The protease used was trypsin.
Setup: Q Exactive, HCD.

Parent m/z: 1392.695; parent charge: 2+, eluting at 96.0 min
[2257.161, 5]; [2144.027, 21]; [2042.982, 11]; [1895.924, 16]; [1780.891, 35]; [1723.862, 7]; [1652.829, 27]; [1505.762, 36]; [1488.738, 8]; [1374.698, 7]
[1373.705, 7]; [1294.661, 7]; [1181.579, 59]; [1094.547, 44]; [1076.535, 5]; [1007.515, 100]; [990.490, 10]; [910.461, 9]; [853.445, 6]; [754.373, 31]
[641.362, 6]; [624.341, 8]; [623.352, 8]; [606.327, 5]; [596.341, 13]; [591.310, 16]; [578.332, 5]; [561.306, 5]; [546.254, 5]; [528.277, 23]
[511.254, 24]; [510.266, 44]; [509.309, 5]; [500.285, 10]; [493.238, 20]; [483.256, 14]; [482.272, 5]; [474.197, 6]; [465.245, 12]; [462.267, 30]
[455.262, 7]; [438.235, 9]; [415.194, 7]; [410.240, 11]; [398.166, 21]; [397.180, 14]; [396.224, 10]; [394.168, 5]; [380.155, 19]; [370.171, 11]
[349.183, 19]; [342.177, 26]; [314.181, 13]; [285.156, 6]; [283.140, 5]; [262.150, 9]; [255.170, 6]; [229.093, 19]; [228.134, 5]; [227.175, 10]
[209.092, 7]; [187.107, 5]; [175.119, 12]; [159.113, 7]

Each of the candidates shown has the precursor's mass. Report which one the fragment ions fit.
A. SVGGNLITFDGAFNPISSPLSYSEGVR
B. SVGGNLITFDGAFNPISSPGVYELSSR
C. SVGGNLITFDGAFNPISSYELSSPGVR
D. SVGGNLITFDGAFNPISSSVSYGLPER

The peptide is SVGGNLITFDGAFNPISSPGVYELSSR (B).

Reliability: 0.99
Assignments: 159.11 a2; 175.12 y1; 187.11 b2; 227.18 internal LI; 228.13 internal NL; 229.09 internal GGN; 262.15 y2; 283.14 b4-H2O; 285.16 internal GNL; 342.18 internal GGNL; 349.18 y3; 397.18 b5-H2O; 398.17 b5-NH3; 415.19 b5; 462.27 y4; 500.29 a6; 510.27 b6-H2O; 511.25 b6-NH3; 528.28 b6; 546.25 internal PGVYE; 591.31 y5; 623.35 b7-H2O; 624.34 b7-NH3; 641.36 b7; 754.37 y6; 853.45 y7; 910.46 y8; 990.49 y9-NH3; 1007.52 y9; 1076.54 y10-H2O; 1094.55 y10; 1181.58 y11; 1294.66 y12; 1373.71 y13-H2O; 1374.70 y13-NH3; 1488.74 y14-NH3; 1505.76 y14; 1652.83 y15; 1723.86 y16; 1780.89 y17; 1895.92 y18; 2042.98 y19; 2144.03 y20